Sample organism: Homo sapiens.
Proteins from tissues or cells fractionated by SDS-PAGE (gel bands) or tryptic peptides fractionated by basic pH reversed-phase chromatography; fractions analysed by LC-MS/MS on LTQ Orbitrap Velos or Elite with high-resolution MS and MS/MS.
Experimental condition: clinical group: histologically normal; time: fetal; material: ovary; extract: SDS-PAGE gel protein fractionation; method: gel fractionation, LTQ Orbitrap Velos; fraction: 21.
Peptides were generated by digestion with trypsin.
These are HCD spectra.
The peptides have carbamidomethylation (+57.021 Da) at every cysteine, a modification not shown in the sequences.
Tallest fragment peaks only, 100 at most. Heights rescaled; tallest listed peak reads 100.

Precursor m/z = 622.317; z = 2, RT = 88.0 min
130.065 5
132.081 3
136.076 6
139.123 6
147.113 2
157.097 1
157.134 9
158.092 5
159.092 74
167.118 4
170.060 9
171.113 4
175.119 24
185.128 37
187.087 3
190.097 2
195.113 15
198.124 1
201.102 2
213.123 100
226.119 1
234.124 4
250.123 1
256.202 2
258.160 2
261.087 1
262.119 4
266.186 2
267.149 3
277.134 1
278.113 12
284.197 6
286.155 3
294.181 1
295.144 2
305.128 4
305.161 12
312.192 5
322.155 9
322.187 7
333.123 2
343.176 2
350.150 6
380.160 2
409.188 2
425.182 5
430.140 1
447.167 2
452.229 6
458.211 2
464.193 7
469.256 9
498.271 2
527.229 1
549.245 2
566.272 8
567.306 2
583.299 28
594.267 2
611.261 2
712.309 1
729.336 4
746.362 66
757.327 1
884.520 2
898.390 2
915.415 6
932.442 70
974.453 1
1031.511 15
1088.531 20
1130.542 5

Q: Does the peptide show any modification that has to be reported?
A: Yes. On the peptide: acetylation on the N-terminus.

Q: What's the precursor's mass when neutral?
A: 1242.619 Da, which is the difference m/z − 1.00728 multiplied by 2.

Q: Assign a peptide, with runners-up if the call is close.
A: (ac)-LGVWYNFFR
Confidence: near certain
Close rivals: none

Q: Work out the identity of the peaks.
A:
  136.076 imm. Y
  157.097 int. GV
  158.092 y(1)-NH3
  159.092 imm. W
  175.119 y(1)
  185.128 a(2)
  195.113 b(2)-H2O
  213.123 b(2)
  234.124 int. NF-CO
  258.160 int. VW-CO
  262.119 int. NF
  267.149 int. FF-CO
  278.113 int. YN
  284.197 a(3)
  286.155 int. VW
  294.181 b(3)-H2O
  295.144 int. FF
  305.161 y(2)-NH3
  312.192 b(3)
  322.155 int. WY-CO
  322.187 y(2)
  343.176 int. GVW
  350.150 int. WY
  409.188 int. NFF
  425.182 int. YNF
  452.229 y(3)-NH3
  458.211 y(6)-NH3++
  464.193 int. WYN
  469.256 y(3)
  498.271 b(4)
  566.272 y(4)-NH3
  583.299 y(4)
  611.261 int. WYNF
  729.336 y(5)-NH3
  746.362 y(5)
  915.415 y(6)-NH3
  932.442 y(6)
  1031.511 y(7)
  1088.531 y(8)

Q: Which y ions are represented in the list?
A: y1, y2, y3, y4, y5, y6, y7 and y8.

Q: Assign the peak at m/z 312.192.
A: That's b(3) at m/z 312.192, in other words the first 3 residues (LGV), charge 1+.

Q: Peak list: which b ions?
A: b2, b3 and b4.